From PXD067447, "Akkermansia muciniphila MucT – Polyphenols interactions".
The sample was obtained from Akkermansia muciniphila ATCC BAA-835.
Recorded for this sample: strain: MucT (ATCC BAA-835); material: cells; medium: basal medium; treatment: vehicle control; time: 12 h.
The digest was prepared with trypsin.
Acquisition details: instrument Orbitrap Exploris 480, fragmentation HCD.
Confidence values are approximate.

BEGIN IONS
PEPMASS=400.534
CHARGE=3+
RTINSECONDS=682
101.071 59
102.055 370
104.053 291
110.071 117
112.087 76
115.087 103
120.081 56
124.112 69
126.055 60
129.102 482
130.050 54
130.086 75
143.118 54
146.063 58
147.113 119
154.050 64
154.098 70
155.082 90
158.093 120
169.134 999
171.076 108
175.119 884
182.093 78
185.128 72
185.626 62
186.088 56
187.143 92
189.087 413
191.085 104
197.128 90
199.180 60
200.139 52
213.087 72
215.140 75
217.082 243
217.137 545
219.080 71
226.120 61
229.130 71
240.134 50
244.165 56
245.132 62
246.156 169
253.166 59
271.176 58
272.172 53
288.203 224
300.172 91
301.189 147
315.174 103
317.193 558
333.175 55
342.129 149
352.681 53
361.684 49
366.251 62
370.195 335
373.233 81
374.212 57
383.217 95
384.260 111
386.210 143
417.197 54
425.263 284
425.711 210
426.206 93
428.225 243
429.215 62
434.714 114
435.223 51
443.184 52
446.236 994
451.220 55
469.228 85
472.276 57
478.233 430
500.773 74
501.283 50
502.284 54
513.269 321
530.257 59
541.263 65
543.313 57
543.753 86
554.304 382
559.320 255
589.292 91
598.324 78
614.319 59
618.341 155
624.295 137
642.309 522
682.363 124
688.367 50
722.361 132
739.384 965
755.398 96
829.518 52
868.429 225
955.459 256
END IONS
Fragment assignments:
175.119 y1
288.203 y2
425.263 y3
554.304 y4
682.363 y5
739.384 y6
370.195 y6²⁺
868.429 y7
434.714 y7²⁺
955.459 y8
478.233 y8²⁺
543.753 y9²⁺
245.132 b2
158.093 y1-NH3
271.176 y2-NH3
333.175 y5-NH3²⁺
722.361 y6-NH3
361.684 y6-NH3²⁺
425.711 y7-H2O²⁺
426.206 y7-NH3²⁺
469.228 y8-H2O²⁺
217.137 a2
101.071 immonium Q
102.055 immonium E
104.053 immonium M
110.071 immonium H
112.087 immonium R-NH3
Shortlist: {"LMSEGQEHLR": "tentative", "IMSEGQEHLR": "tentative"}
These differ only by I and L, which have the same mass.
Neutral mass: 1198.580 Da
Looks chimeric with: KATPDELEAAR [z=3] - b2 200.139, y2 246.156, b3 301.189, y3 317.193, y4 446.236, b5 513.269, y5 559.320, b6 642.309, y6 688.367, b7 755.398